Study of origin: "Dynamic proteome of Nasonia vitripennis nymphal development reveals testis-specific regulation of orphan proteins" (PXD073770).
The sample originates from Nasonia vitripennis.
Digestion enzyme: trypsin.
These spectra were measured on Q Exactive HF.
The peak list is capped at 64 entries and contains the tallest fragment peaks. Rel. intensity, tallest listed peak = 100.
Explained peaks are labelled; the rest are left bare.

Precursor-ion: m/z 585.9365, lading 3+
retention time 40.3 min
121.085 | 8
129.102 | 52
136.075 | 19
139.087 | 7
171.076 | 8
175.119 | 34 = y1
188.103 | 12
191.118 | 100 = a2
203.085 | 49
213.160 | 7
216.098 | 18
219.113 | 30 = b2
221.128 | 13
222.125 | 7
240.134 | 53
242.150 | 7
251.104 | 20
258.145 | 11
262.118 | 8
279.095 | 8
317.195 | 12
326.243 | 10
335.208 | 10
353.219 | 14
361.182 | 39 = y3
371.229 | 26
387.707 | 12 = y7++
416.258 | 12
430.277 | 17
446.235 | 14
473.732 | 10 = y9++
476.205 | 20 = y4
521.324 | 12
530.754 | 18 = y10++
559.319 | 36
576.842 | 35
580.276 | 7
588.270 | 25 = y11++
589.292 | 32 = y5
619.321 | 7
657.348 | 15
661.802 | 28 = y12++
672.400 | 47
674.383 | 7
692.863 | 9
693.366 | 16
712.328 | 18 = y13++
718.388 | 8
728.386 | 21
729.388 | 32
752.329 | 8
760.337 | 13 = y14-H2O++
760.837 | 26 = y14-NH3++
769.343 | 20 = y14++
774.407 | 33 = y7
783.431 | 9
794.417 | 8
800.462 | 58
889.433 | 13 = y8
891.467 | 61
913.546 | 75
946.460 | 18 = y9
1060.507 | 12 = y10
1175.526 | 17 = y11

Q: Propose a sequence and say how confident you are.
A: AFNTFDNGN[+0.9840]GKIDGER
Conf.: confident, 99%

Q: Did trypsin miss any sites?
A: 1, C-terminal to K11.

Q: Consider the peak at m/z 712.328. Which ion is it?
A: m/z 712.328 is labelled y13++, which refers to the last 13 residues (TFDNGNGKIDGER), charge 2+.